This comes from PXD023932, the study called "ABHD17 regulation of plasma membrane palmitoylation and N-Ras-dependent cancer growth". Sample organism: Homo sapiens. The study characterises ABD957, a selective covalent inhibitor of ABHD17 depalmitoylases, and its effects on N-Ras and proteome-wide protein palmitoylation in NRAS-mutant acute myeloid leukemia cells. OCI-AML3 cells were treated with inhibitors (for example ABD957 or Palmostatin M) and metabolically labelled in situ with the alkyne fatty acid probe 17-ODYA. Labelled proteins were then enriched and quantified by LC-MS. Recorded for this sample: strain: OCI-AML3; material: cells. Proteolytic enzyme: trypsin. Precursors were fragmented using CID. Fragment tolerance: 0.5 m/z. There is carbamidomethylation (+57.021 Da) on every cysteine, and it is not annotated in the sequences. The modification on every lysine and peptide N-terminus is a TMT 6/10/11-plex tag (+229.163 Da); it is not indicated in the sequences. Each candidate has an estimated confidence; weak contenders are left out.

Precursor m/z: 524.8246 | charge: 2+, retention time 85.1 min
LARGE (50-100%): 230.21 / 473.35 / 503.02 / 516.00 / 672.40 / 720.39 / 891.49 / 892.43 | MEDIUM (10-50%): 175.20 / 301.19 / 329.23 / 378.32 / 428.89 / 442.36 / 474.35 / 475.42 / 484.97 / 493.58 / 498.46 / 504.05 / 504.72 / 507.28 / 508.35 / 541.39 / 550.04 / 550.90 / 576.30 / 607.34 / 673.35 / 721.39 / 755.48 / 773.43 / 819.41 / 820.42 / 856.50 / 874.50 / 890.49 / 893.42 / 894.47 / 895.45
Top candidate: VIVMTTR
Reliability: confident
Monoisotopic mass: 1047.6313 Da
Bonds covered: 6 of 6
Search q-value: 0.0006
Fragment annotation: {"y1": 175.20, "a1": 301.19, "b1": 329.23, "b2": 442.36, "y4": 508.35, "precursor-H2O(2+)": 516.00, "b3": 541.39, "y5": 607.34, "b4": 672.40, "b4+i": 673.35, "y6": 720.39, "y6+i": 721.39, "b5-H2O": 755.48, "b5": 773.43, "b6-H2O": 856.50, "b6": 874.50}